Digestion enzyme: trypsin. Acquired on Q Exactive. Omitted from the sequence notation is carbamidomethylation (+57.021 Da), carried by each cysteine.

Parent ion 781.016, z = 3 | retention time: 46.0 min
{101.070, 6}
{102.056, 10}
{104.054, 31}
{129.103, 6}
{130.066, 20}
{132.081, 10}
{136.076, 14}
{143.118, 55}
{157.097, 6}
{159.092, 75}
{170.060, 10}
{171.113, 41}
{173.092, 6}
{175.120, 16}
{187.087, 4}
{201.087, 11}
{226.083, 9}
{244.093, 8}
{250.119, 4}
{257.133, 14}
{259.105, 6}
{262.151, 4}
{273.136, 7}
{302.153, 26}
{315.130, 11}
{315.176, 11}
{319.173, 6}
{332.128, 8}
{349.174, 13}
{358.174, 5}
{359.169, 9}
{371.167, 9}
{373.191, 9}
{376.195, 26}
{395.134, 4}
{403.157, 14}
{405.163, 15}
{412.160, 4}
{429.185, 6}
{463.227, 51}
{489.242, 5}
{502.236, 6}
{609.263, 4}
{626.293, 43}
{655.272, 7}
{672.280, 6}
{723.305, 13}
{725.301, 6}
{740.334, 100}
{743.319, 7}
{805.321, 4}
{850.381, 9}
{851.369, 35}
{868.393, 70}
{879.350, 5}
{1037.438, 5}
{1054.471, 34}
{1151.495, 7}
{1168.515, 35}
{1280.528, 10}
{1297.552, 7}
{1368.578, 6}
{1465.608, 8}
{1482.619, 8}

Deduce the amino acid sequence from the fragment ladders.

Precursor m/z 781.016, charge 3+, neutral mass 2340.026 Da.

Starting from water plus a proton (19.018), the y series reads from the C-terminus:
y1 175.120: +156.102 = R
y2 262.151: +87.031 = S
y3 319.173: +57.022 = G
y4 376.195: +57.022 = G
y5 463.227: +87.032 = S
y6 626.293: +163.066 = Y
y7 740.334: +114.041 = N
y8 868.393: +128.059 = Q
y9 1054.471: +186.078 = W
y10 1168.515: +114.044 = N
y11 1297.552: +129.037 = E
End of the y ladder to MH+: 1043.48 = residues not identified by this step

The b ions, taken from the N-terminus, build up from a proton (1.007):
b2 171.113: +170.106 = a gap, perhaps A + V, or G + L/I
b3 302.153: +131.040 = M
b4 373.191: +71.038 = A
b5 502.236: +129.045 = E

Joining the ladders at b 502.236 and y 1297.552: 542.25 = residues not identified by this step

These singly charged ions give only part of the sequence: (170.106 Da)MAE(542.25 Da)ENWQNYSGGSR.

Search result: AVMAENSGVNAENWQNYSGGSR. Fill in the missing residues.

170.106 = AV (calculated 170.106)
542.25 = NSGVNA (calculated 542.245)
Calculated mass 2340.019 Da; observed 2340.026 Da.

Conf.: confident, 99%
Matched peaks: imm Q at 101.07, imm E at 102.06, imm M at 104.05, internal GV-28 at 129.10, imm Y at 136.08, a2 at 143.12, internal GV at 157.10, imm W at 159.09, b2 at 171.11, internal AE-28 at 173.09, y1 at 175.12, internal AE at 201.09, internal EN-18 at 226.08, internal EN at 244.09, internal NSG at 259.11, y2 at 262.15, b3 at 302.15, internal AEN at 315.13, y3 at 319.17, internal MAE at 332.13, internal NSGV at 358.17, y4-17 at 359.17, b4 at 373.19, y4 at 376.20, internal NWQ at 429.19, y5 at 463.23, b5 at 502.24, y6-17 at 609.26, y6 at 626.29, y7-17 at 723.31, y7 at 740.33, y8-18 at 850.38, y8-17 at 851.37, y8 at 868.39, y9-17 at 1037.44, y9 at 1054.47, y10-17 at 1151.50, y10 at 1168.52, y11-17 at 1280.53, y11 at 1297.55, y13-17 at 1465.61